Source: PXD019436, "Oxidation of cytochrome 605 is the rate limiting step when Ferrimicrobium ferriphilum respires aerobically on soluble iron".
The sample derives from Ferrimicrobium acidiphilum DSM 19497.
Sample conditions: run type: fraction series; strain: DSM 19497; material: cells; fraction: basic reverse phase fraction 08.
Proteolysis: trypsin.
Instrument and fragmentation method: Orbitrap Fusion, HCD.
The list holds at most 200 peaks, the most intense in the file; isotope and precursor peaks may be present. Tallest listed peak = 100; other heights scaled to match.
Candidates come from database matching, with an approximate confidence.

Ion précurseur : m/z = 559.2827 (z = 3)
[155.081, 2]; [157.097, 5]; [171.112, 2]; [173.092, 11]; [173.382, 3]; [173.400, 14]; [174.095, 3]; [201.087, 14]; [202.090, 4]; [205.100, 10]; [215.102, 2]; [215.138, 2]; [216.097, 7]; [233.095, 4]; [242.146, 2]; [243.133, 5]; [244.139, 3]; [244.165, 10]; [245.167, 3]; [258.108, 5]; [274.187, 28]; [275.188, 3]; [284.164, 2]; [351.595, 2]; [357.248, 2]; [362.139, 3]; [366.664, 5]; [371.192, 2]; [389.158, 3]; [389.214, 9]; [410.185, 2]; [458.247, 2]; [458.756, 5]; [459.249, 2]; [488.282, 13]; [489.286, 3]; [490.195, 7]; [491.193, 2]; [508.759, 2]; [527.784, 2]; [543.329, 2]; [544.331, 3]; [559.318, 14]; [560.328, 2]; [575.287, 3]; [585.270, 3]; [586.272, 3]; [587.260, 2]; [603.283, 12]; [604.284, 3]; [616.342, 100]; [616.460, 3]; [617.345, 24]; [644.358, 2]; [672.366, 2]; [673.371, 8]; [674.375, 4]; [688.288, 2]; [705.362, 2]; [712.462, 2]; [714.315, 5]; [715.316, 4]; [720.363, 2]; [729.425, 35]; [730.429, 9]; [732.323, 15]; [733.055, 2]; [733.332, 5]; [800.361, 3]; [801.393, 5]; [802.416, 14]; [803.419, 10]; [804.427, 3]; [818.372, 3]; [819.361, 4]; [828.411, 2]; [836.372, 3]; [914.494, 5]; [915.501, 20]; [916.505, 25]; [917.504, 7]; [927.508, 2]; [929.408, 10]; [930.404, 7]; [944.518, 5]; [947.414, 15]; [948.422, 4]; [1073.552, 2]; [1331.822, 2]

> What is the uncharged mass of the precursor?
1674.826 Da, where the mass equals 3 times (m/z − 1.00728).

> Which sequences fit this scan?
TMEQLESQLGAVDVR (confident)

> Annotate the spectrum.
171.112: internal LG | 205.100: a2+ | 215.102: internal VD | 215.138: internal LE-CO | 216.097: internal SQ | 233.095: b2+ | 243.133: internal LE | 258.108: internal EQ | 274.187: y2+ | 275.188: y2+ isotope | 362.139: b3+ | 371.192: internal EQL | 389.214: y3+ | 488.282: y4+ | 489.286: y4+ isotope | 490.195: b4+ | 575.287: a5+ | 585.270: b5-H2O+ | 603.283: b5+ | 604.284: b5+ isotope | 616.342: y6+ | 617.345: y6+ isotope | 714.315: b6-H2O+ | 715.316: b6-H2O+ isotope | 729.425: y7+ | 730.429: y7+ isotope | 732.323: b6+ | 733.332: b6+ isotope | 819.361: b7+ | 929.408: b8-H2O+ | 930.404: b8-H2O+ isotope | 944.518: y9+ | 947.414: b8+ | 948.422: b8+ isotope | 1073.552: y10+

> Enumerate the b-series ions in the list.
b2, b3, b4, b5, b6, b7 and b8.